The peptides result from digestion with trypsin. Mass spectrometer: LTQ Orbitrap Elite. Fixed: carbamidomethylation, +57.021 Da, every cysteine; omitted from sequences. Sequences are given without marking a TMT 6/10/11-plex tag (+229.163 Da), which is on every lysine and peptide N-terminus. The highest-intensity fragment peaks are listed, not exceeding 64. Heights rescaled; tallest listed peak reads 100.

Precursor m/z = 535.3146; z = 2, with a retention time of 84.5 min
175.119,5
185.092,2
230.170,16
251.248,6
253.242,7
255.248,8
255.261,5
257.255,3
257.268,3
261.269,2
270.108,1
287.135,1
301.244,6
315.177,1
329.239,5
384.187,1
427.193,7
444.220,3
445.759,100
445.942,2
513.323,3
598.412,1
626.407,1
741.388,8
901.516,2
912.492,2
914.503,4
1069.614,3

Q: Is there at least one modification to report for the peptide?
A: Nope.

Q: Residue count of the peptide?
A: Peptide length = 8 residues.

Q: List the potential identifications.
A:
1. VPSLPGDR [95%]

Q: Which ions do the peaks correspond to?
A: 230.170 -> intact tag, 741.388 -> y7, 427.193 -> y4-NH3, 301.244 -> a1, 175.119 -> y1, 329.239 -> b1, 1069.614 -> precursor, 444.220 -> y4, 513.323 -> b3, 598.412 -> a4, 626.407 -> b4